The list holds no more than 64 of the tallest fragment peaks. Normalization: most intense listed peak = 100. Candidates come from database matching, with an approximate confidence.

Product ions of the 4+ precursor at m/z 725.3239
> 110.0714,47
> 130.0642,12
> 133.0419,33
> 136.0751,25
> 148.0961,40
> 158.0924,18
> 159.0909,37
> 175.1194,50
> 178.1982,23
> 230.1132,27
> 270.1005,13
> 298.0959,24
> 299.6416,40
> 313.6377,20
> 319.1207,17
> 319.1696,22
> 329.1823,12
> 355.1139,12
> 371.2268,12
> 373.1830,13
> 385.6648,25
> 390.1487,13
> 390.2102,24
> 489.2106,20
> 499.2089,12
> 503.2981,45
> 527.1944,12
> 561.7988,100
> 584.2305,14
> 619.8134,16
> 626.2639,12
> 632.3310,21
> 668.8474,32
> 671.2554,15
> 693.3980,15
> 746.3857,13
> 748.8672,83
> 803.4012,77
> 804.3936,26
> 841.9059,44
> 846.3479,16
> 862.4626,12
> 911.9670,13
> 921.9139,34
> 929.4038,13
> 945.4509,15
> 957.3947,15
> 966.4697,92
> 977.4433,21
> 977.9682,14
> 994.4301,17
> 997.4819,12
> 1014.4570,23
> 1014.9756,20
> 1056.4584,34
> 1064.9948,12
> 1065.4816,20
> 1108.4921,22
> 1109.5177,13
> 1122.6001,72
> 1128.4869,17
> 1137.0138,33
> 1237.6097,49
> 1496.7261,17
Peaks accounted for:
175.1194 y1 +R
319.1696 y3 +GS
390.2102 y4 +A
503.2981 y5 +L
632.3310 y6 +E
746.3857 y7 +N
803.4012 y8 +G
966.4697 y9 +Y
1122.6001 y10 +K(me2)
561.7988 y10++
1237.6097 y11 +D
668.8474 y12++ +V
1496.7261 y13 +C(cam)
748.8672 y13++
841.9059 y14++ +W
921.9139 y15++ +C(cam)
1014.4570 y17++ +GQ
1064.9948 y18++ +T
1108.4921 y19++ +S
1137.0138 y20++ +G
329.1823 b3 +(me2)-ATQ
489.2106 b4 +C(cam)
626.2639 b5 +H
313.6377 b5++
385.6648 b7++ +GS
1056.4584 b10 +TGQ
158.0924 y1-NH3
373.1830 y4-NH3
977.4433 y16-NH3++
1128.4869 y20-NH3++
230.1132 internal-TQ
270.1005 internal-C(cam)H-CO
298.0959 internal-C(cam)H
371.2268 internal-VDK(me2)
110.0714 immonium H
133.0419 immonium C(cam)
136.0751 immonium Y
159.0909 immonium W
Peptide call: (me2)-ATQC(cam)HGSTGQC(cam)WC(cam)VDK(me2)YGNELAGSR (fairly confident)
Formula: C119H184N38O41S3
Theoretical neutral mass: 2897.2643 Da
Error: +0.7 ppm
Protein match: Testican-1 (Spock1, Q62288)
Protein positions: 348-372
Measured neutral mass: 2897.266 Da

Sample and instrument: The specimen is from Mus musculus. Conditions of this sample: strain: C57BL/6; material: primary cortical neurons (embryonic, 7 days in vitro); medium: neurobasal medium with B27; extract: N-terminal peptide enrichment (TAILS); fraction: fraction 2. Proteins were subjected to digestion with trypsin. MS/MS on LTQ Orbitrap, fragmentation by HCD.